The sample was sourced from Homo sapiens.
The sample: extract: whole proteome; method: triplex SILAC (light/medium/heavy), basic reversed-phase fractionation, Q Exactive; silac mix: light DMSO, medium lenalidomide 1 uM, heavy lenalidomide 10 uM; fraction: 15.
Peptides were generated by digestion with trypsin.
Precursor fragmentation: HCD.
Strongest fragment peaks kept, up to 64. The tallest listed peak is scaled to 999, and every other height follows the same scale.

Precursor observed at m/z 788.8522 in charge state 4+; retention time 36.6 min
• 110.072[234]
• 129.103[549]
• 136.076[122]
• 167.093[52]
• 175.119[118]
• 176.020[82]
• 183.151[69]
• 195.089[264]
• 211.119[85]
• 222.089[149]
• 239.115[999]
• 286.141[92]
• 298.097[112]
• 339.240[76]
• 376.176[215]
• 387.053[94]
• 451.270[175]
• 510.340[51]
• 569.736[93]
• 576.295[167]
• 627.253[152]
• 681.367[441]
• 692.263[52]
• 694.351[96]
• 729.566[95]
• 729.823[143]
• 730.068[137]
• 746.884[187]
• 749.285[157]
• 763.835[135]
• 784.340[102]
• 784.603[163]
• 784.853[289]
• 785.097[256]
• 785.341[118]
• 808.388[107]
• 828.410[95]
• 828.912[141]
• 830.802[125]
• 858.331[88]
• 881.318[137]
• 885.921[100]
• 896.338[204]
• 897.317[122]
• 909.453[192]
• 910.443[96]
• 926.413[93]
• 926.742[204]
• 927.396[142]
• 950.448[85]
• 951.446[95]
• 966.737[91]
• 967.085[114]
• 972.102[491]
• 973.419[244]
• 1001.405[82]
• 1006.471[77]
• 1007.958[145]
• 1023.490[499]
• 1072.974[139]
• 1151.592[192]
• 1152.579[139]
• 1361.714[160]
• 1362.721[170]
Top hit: THHC(+57.02)SEEKEDEDYMPIKNTNQDIYR, 0.99
Elemental formula: C131H198N38O49S2
Matched intensity: 69%
Backbone bonds with an ion: 16 of 24
Protein match: Peptidyl-prolyl cis-trans isomerase-like 4 (PPIL4, Q8WUA2)
Taxon: Homo sapiens
Observed mass: 3151.380 Da
Interpreted peaks:
b(2)	239.115
y(8)	1023.490
y(23) 3+	972.102
y(11) 2+	681.367
prec-NH3 4+ iso1	784.853
prec-NH3 4+ iso2	785.097
imm(H)	110.072
b(3)	376.176
y(22) 3+ iso1	926.742
b(14) 2+	896.338
y(9)	1151.592
y(7)	909.453
y(12) 2+	746.884
y(3)	451.270
y(11) iso1	1362.721
y(9) 2+	576.295
prec-NH3 4+	784.603
y(11)	1361.714
b(12) 2+	749.285
b(10) 2+	627.253
y(16) 2+	1007.958
y(13) 2+ iso1	828.912
b(7)	881.318
b(13) 2+	830.802
imm(Y)	136.076
y(1)	175.119
internal HC(+57.02)	298.097
y(6)	808.388
prec-H2O 4+	784.340
y(14) 2+	885.921
y(5)	694.351
y(13) 2+	828.410
y(22) 3+	926.413
b(9) 2+	569.736
a(2)	211.119
y(15) 2+	950.448
b(16) 2+	1001.405
y(8)-NH3	1006.471
internal PIK	339.240